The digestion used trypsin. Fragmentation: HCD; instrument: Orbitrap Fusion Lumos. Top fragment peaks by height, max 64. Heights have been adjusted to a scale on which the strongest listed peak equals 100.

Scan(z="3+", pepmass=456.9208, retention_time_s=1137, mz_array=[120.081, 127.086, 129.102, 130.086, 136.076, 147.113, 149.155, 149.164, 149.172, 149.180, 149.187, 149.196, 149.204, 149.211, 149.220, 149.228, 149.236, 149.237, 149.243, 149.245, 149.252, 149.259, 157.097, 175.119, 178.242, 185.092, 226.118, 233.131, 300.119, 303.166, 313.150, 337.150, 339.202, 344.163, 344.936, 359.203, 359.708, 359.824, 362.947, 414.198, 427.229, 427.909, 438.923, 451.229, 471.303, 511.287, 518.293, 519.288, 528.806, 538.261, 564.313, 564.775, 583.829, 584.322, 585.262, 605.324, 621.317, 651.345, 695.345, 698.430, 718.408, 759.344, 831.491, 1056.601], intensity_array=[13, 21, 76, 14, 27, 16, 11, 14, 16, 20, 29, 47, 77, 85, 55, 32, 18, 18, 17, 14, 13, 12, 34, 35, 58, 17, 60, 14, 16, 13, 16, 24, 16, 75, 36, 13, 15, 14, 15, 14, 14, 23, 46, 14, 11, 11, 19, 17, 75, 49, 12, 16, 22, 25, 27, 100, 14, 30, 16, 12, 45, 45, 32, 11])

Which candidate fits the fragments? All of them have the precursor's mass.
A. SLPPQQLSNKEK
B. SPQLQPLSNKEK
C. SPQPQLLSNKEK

C
Matched b and y fragment ions: 7 for A, 11 for B and 13 for C.

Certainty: 0.99
Fragment assignments:
- 129.102: y1-H2O
- 130.086: y1-NH3
- 147.113: y1
- 157.097: a2
- 185.092: b2
- 303.166: y5^2
- 313.150: b3
- 339.202: int(PQL)
- 359.708: y6^2
- 427.909: y11^3
- 451.229: int(PQPQ)
- 518.293: y4
- 528.806: y9^2
- 538.261: b5
- 564.313: int(PQPQL)
- 583.829: y10-H2O^2
- 584.322: y10-NH3^2
- 605.324: y5
- 651.345: b6
- 718.408: y6
- 831.491: y7
- 1056.601: y9